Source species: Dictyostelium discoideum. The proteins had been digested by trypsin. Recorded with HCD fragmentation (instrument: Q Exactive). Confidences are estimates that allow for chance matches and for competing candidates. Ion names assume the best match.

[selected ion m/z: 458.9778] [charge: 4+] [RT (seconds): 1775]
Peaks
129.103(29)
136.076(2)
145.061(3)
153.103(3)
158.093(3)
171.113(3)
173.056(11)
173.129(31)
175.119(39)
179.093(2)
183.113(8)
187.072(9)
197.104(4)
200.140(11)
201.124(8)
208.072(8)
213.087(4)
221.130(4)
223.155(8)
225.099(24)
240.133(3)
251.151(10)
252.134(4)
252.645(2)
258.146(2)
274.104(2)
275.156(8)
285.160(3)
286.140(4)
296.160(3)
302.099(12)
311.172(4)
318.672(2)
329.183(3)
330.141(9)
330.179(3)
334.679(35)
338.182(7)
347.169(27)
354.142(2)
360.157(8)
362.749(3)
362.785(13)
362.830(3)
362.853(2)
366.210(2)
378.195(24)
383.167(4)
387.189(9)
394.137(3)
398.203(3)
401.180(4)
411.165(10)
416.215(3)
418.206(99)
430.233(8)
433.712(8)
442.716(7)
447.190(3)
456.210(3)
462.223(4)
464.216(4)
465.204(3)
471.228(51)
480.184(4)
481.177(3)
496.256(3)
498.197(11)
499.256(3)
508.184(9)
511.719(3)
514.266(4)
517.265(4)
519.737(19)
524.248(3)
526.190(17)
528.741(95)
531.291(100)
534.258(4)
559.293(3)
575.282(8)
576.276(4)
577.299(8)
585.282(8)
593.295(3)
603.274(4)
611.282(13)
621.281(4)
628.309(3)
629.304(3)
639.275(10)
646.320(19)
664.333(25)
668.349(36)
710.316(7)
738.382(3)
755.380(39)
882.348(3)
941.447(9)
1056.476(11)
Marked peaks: 175.119 -> y1 +R, 347.169 -> y3 +GD, 418.206 -> y4 +A, 531.291 -> y5 +L, 668.349 -> y6 +H, 334.679 -> y6++, 755.380 -> y7 +S, 378.195 -> y7++, 442.716 -> y8++ +E, 941.447 -> y9 +G, 471.228 -> y9++, 1056.476 -> y10 +D, 528.741 -> y10++, 585.282 -> y11++ +I, 200.140 -> b2 +AK, 329.183 -> b3 +E, 430.233 -> b4 +T, 577.299 -> b5 +F, 664.333 -> b6 +S, 158.093 -> y1-NH3, 330.141 -> y3-NH3, 401.180 -> y4-NH3, 514.266 -> y5-NH3, 433.712 -> y8-H2O++, 462.223 -> y9-H2O++, 519.737 -> y10-H2O++, 576.276 -> y11-H2O++, 183.113 -> b2-NH3, 311.172 -> b3-H2O, 559.293 -> b5-H2O, 646.320 -> b6-H2O, 145.061 -> DG-CO internal, 173.056 -> DG internal, 173.129 -> SI-CO internal, 187.072 -> GE internal, 197.104 -> SH-CO internal, 201.124 -> SI internal, 223.155 -> HL-CO internal, 225.099 -> SH internal, 251.151 -> HL internal, 258.146 -> KE internal, 274.104 -> GES internal, 286.140 -> IDG internal, 302.099 -> DGE internal, 338.182 -> SHL internal, 354.142 -> ESH internal, 411.165 -> GESH internal
Best hit: AKETFSIDGESHLAGDR - 99%
Calculated mass: 1831.8701 Da
Share of listed intensity explained: 76%
Backbone bonds with an ion: 14 of 16
Observed mass: 1831.882 Da
Order taken from the database: A1-K2, G15-D16